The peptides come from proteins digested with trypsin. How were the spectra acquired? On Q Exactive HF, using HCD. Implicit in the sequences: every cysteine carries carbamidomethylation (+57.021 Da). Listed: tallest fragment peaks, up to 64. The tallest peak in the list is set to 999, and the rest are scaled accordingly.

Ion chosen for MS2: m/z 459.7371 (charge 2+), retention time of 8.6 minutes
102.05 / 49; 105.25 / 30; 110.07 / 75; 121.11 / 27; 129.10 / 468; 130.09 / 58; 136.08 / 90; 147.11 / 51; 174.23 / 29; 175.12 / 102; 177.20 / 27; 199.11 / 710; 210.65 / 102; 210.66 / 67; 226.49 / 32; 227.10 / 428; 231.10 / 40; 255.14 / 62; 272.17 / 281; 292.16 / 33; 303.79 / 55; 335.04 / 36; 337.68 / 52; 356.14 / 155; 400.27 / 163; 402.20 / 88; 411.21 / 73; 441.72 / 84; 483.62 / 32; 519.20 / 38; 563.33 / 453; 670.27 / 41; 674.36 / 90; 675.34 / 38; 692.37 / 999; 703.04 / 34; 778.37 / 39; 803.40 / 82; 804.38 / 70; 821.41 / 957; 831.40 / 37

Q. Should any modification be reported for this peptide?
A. No reportable modification.

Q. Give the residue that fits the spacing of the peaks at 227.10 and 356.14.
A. Gap 129.04: glutamate (E), residue mass 129.04.

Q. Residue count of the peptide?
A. The peptide has 7 residues.

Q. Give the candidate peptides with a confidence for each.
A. PEEYKPR
Probability: 99%

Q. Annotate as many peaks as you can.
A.
* 175.12 = y1
* 272.17 = y2
* 400.27 = y3
* 563.33 = y4
* 692.37 = y5
* 821.41 = y6
* 411.21 = y6++
* 227.10 = b2
* 356.14 = b3
* 519.20 = b4
* 255.14 = y2-NH3
* 674.36 = y5-H2O
* 675.34 = y5-NH3
* 337.68 = y5-H2O++
* 803.40 = y6-H2O
* 804.38 = y6-NH3
* 402.20 = y6-H2O++
* 199.11 = a2
* 292.16 = int YK
* 102.05 = imm E
* 136.08 = imm Y

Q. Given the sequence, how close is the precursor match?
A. A theoretical m/z of 459.7376 puts the error at -1.1 ppm.

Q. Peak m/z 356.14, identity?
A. What appears at m/z 356.14 is b3, namely the first 3 residues (PEE), charge 1+.

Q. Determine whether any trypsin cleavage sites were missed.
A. No.